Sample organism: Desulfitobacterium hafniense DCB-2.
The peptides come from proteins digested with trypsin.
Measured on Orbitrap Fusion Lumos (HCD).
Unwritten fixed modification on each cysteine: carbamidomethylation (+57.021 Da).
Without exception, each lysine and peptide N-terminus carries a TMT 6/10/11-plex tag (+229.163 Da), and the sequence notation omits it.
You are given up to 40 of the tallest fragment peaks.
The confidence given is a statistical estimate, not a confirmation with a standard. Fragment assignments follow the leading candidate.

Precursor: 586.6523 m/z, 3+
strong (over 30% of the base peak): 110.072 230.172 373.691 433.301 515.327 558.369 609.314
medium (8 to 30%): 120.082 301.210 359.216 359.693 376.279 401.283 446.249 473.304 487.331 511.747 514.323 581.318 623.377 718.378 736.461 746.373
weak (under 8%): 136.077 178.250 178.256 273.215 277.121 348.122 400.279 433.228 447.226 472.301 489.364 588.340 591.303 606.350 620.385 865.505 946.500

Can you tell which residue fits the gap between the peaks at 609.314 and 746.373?
Observed difference: 137.059. Matching residue: histidine (H). Residue mass: 137.059.

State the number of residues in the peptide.
It has 10 residues.

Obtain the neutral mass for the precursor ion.
Taking the proton mass 1.00728 off the m/z and then multiplying by 3 gives 1756.935 Da.

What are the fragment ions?
y1 376.279
y2 433.301
y3 623.377
y4 736.461
y5 865.505
b1 359.216
b2 446.249
b3 609.314
b4 746.373
b4^2 373.691
b5^2 447.226
b6^2 511.747
y3-NH3 606.350
b3-H2O 591.303
a3 581.318
a4 718.378
internal FE 277.121
imm. H 110.072
imm. F 120.082
imm. Y 136.077
cleaved tag 230.172

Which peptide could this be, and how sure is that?
ESYHFEIW(kyn)GK, highly likely, 90%

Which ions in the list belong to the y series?
y1, y2, y3, y4 and y5.

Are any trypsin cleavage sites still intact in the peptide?
Count: 0.